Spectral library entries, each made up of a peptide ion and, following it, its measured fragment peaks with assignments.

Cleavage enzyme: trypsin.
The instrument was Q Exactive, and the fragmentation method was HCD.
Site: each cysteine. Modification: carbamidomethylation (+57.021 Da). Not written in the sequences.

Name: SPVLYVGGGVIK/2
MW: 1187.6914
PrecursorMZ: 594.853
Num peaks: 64
120.081 4
129.102 9 y1-H2O
130.086 3 y1-NH3
136.076 17 imm(Y)
145.097 8
147.113 9 y1
157.097 18 a2
169.134 10 internal PV-CO
173.092 4
175.119 7
185.093 31 b2
185.165 45 internal VL-CO
187.144 23
197.129 13 internal PV
201.123 6
213.160 19 internal VL
215.140 4
245.125 3
260.198 13 y2
262.151 25
266.149 10 b3-H2O
271.141 13 internal VGGG
279.134 6
284.161 61 b3
285.011 3
299.062 3
310.212 3 internal PVL
314.207 4
355.071 6
356.070 11
367.234 3
369.250 13 a4
370.210 4
384.227 3
391.193 5
397.245 21 b4
434.204 3
462.230 10
473.307 7 y5
505.278 6
530.331 40 y6
532.316 3 a5
533.271 6
547.287 4
551.339 7 y11++
560.307 9 b5
576.275 9
616.268 7
618.364 3
629.401 45 y7
633.296 39
633.391 3
646.356 9
732.361 13
738.384 3
759.414 4
792.463 100 y8
803.408 6
862.480 3
890.439 8
905.547 72 y9
912.517 10
976.515 12
1004.619 24 y10
Assignment confidence: 0.99

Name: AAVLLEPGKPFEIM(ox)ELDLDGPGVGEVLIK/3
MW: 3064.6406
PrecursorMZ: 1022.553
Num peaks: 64
129.102 11 y1-H2O
130.065 11
130.086 8 y1-NH3
136.076 17
147.113 18 y1
159.091 15
188.070 10
197.128 13
201.123 8
205.097 14
213.160 8 internal VL
242.150 52 b3
260.196 14 y2
276.134 19
283.176 21 internal PGK
327.240 12 a4
348.120 9
355.233 43 b4
369.249 10
373.281 17 y3
390.171 9 internal EIM(ox)
419.156 9
422.204 14
440.215 16 internal PGVGE
440.321 12 a5
456.284 8 y9++
468.317 24 b5
472.348 18 y4
484.277 24
498.290 19
569.362 8 a6
597.361 43 b6
603.310 10
626.294 22
634.286 12 internal PFEIM(ox)
656.342 15 internal PGKPFE
658.413 47 y6
739.382 11
769.426 15
892.433 8
911.559 43 y9
916.461 16
968.577 100 y10
981.497 9
991.452 10
1045.503 29
1083.603 54 y11
1158.589 14
1175.527 13
1196.684 19 y12
1197.705 11
1209.613 8
1226.639 8 y23-NH3++
1235.156 20 y23++
1273.614 34
1287.618 8
1291.171 8
1306.622 11
1311.713 33 y13
1365.777 8 b13
1386.687 10
1402.655 9
1425.794 8
1501.735 12
Assignment confidence: 0.99

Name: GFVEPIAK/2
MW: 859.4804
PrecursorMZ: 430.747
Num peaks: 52
120.081 59 imm(F)
129.102 17 y1-H2O
130.086 8 y1-NH3
133.085 8
143.081 7
147.112 11 y1
161.092 6
173.128 33
175.119 3
177.102 100 a2
183.149 11 internal PI-CO
185.165 6
189.087 6
200.139 5 y2-H2O
201.123 19 y2-NH3
205.097 24 b2
208.953 30
210.950 14
211.144 11 internal PI
218.150 24 y2
219.149 3
229.118 10 internal VE
248.160 3
258.145 5
282.180 10 internal PIA
294.180 5
300.191 2
304.167 2 b3
318.922 2
320.917 8
326.170 7 internal VEP
331.232 2 y3
358.216 2
402.245 6
410.275 3 y4-H2O
428.286 82 y4
439.253 3 internal VEPI
452.223 2
488.251 2
493.750 3
494.758 6
501.312 6
502.317 10
510.291 7
514.200 2
539.317 30 y5-H2O
551.299 3
557.326 21 y5
611.299 2
656.397 63 y6
658.405 43
889.443 3
Assignment confidence: 0.99